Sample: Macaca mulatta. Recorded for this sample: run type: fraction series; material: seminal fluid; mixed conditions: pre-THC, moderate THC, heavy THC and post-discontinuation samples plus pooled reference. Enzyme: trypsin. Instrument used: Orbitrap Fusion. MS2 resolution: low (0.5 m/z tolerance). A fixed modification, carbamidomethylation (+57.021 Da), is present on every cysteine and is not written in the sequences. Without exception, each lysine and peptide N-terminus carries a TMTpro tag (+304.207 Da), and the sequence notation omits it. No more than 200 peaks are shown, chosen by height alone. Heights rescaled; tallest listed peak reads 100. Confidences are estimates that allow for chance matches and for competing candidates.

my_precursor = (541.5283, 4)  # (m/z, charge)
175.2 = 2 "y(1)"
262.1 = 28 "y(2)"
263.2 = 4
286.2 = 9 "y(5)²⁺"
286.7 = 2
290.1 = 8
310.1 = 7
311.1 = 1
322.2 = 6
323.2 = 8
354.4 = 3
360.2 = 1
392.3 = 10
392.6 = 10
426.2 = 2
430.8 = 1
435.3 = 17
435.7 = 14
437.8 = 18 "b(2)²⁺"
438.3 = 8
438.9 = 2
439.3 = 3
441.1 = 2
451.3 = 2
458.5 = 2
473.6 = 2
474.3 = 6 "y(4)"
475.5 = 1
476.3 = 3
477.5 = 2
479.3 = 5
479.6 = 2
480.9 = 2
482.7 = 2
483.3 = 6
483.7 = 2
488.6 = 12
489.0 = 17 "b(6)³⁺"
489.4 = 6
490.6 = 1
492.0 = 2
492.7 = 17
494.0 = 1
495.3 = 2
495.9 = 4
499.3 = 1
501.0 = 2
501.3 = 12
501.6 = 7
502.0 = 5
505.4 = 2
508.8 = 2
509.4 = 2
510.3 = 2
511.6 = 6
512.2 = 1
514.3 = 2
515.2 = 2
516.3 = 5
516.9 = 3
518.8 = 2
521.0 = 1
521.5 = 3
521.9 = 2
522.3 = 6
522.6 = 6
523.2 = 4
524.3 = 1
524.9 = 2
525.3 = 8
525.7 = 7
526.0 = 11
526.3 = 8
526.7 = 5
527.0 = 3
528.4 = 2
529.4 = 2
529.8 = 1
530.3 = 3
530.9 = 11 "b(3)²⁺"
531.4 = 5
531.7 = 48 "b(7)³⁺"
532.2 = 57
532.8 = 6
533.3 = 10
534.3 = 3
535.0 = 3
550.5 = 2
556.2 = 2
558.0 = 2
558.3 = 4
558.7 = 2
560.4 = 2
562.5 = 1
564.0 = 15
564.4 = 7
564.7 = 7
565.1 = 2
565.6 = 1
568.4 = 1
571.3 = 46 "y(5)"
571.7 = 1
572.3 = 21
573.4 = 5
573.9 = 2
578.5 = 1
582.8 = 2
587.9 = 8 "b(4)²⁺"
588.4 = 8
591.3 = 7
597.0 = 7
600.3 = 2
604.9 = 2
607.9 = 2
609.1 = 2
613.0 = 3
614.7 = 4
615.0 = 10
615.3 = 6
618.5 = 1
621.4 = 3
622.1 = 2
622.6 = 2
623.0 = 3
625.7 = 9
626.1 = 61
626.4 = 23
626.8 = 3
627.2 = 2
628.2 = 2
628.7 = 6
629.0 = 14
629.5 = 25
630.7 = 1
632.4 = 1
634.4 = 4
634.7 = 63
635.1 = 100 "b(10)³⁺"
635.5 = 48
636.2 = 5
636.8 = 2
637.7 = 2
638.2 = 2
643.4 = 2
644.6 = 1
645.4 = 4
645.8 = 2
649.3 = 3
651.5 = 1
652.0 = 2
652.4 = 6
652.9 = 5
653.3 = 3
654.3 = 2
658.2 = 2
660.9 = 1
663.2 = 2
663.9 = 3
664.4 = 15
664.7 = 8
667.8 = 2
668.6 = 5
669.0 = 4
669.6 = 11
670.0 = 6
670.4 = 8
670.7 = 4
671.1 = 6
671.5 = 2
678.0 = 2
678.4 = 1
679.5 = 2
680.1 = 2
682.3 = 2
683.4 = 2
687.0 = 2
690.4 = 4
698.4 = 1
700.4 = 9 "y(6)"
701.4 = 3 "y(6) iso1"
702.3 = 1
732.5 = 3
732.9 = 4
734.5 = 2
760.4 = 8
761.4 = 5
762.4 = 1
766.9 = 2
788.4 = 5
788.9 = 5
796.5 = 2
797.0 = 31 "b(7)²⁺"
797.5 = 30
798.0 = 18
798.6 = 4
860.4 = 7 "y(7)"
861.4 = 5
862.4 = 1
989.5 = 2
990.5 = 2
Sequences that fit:
- KHWNECEPPDSR (confident, 99%)
Modified residues: only the fixed ones
Chemical formula: C81[13C]14H145N23[15N]4O28S
Calculated monoisotopic mass: 2162.0824 Da
Precursor error: +0.8 ppm
Intensity explained: 25%
Backbone bonds with an ion: 9 of 11
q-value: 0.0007
Order not shown by the fragments: K1-H2, P9-D10